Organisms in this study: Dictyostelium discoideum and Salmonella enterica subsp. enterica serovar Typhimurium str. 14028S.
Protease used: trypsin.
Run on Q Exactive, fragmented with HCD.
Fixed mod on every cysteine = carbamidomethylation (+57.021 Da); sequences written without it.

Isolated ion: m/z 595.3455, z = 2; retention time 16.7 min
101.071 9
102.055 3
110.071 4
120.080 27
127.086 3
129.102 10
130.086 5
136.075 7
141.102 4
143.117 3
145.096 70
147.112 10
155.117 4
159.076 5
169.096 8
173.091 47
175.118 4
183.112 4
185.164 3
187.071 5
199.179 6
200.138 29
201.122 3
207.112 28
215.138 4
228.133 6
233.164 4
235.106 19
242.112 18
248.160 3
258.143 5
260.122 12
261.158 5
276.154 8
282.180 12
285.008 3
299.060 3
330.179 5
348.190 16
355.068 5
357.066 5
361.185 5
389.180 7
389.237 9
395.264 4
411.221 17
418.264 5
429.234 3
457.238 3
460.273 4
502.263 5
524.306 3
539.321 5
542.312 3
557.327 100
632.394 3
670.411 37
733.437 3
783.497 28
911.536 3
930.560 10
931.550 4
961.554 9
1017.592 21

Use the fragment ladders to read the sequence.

The neutral mass calculated from the precursor m/z 595.3455 and charge 2+ is 1188.676 Da.

The y ladder begins at 19.018 (water plus a proton) and is read from the C-terminus:
y1 147.112: +128.094 = K
y2 276.154: +129.042 = E
y3 389.237: +113.083 = L/I
y4 460.273: +71.036 = A
y5 557.327: +97.054 = P
y6 670.411: +113.084 = L/I
y7 783.497: +113.086 = L/I
y8 930.560: +147.063 = F
y9 1017.592: +87.032 = S
MH+ - last y ion: 172.09 = possibly A + T

b ladder, read from the N-terminal end, beginning with a proton (1.007):
b2 173.091: +172.084 = possibly A + T
b3 260.122: +87.031 = S

Result: [172.084 Da]SFLLPALEK, incomplete where a mass is shown. Each L may be isoleucine.

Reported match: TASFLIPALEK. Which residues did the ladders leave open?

TA accounts for the 172.084 gap (calc. 172.085).
Whole peptide: calculated 1188.675 Da, measured 1188.676.

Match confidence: 99%
Peaks accounted for: 557.327 (y(5)) | 145.096 (a(2)) | 173.091 (b(2)) | 670.411 (y(6)) | 207.112 (int SF-CO) | 783.497 (y(7)) | 120.080 (immonium F) | 1017.592 (y(9)) | 235.106 (int SF) | 242.112 (b(3)-H2O) | 411.221 (int PALE) | 348.190 (int SFL) | 260.122 (b(3)) | 282.180 (int IPA) | 930.560 (y(8)) | 129.102 (y(1)-H2O) | 147.112 (y(1)) | 389.237 (y(3)) | 169.096 (int PA) | 276.154 (y(2)) | 389.180 (b(4)-H2O) | 330.179 (int SFL-H2O) | 258.143 (y(2)-H2O) | 539.321 (y(5)-H2O) | 261.158 (int FL) | 159.076 (int AS) | 130.086 (y(1)-NH3) | 502.263 (b(5)-H2O) | 141.102 (int PA-CO) | 233.164 (int FL-CO) | 395.264 (int LIPA) | 460.273 (y(4)) | 102.055 (immonium E)